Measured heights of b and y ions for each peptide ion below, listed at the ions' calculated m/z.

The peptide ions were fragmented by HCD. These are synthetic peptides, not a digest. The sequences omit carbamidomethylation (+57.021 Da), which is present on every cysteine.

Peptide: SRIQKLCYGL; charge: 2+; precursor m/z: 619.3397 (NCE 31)
```
• 132.102/270 y1
• 189.123/310 y2
• 244.140/320 b2
• 352.187/450 y3
• 357.224/140 b3
• 363.735/150 b6^2
• 443.750/490 b7^2
• 485.283/970 b4
• 512.217/340 y4
• 525.282/320 b8^2
• 553.792/270 b9^2
• 613.378/980 b5
• 726.462/1000 b6
• 753.396/200 y6
• 886.493/450 b7
```

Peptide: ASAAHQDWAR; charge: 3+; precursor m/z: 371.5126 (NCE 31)
```
• 159.076/330 b2
• 175.119/340 y1
• 230.114/20 b3
• 246.156/130 y2
• 406.694/1000 y6^2
• 432.235/550 y3
• 442.212/280 y7^2
• 477.731/170 y8^2
• 521.247/290 y9^2
• 547.262/420 y4
• 675.321/910 y5
• 812.380/310 y6
• 883.417/110 y7
```

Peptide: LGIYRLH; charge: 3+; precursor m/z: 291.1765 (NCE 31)
```
• 156.077/500 y1
• 171.113/50 b2
• 269.161/130 y2
• 294.666/130 y4^2
• 351.208/50 y5^2
• 379.719/40 y6^2
• 425.262/140 y3
• 588.325/1000 y4
• 603.361/20 b5
```

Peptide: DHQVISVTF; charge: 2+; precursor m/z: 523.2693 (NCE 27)
```
• 166.086/1000 y1
• 253.093/100 b2
• 267.134/700 y2
• 381.152/110 b3
• 440.730/150 b8^2
• 480.220/250 b4
• 593.304/290 b5
• 680.336/230 b6
• 779.405/160 b7
• 880.452/280 b8
```

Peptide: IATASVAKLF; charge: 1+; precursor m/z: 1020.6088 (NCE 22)
```
• 407.265/110 y3
• 478.302/160 y4
• 543.314/120 b6
• 577.371/30 y5
• 614.351/140 b7
• 664.403/50 y6
• 742.446/320 b8
• 836.488/30 y8
• 855.530/1000 b9
```